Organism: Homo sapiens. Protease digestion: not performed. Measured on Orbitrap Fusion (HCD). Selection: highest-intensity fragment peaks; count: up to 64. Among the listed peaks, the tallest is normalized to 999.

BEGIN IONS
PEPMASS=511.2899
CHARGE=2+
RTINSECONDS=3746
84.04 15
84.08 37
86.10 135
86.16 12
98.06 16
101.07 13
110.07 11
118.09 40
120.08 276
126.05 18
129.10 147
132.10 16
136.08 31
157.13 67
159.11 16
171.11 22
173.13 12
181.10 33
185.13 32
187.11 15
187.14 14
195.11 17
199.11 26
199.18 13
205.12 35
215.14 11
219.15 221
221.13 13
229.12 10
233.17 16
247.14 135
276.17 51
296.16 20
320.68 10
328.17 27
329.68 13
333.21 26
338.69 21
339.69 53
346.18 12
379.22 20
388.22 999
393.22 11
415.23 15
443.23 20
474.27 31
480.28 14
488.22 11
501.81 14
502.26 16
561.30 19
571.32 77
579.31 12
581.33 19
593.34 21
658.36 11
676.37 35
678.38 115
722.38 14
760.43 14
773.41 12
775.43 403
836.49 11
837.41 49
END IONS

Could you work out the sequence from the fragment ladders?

The precursor's neutral mass is 1020.565 Da, given m/z 511.2899 and charge 2+.

y ladder (C-terminus first), start = water + proton (19.018):
y1 118.09: +99.07 = V
y2 205.12: +87.03 = S
y3 333.21: +128.09 = K
y4 480.28: +147.07 = F
y5 581.33: +101.05 = T
y6 678.38: +97.05 = P
y7 775.43: +97.05 = P
Between the last y ion and the whole peptide (MH+): 246.14 = perhaps F + V (order unknown)

That gives (246.14 Da)PPTFKSV; these steps do not settle the rest.

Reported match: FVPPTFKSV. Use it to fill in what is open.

FV accounts for the 246.14 gap (calc. 246.137).
Total: 1020.564 Da calculated, 1020.565 Da from the precursor.

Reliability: very high
Annotated peaks: Imm-K-NH3 (84.08) | y1+ (118.09) | Imm-F (120.08) | int PT-CO (171.11) | int PT-H2O (181.10) | y2-H2O+ (187.11) | int PP (195.11) | int PT (199.11) | y2+ (205.12) | a2+ (219.15) | b2+ (247.14) | int FK (276.17) | int PPT (296.16) | int PTF-H2O (328.17) | y3+ (333.21) | y6++ (339.69) | int PTF (346.18) | y7-H2O++ (379.22) | y7++ (388.22) | int PPTF (443.23) | int PTFK (474.27) | y4+ (480.28) | int PTFKS (561.30) | int PPTFK (571.32) | y5+ (581.33) | int PPTFKS (658.36) | y6+ (678.38) | y7+ (775.43)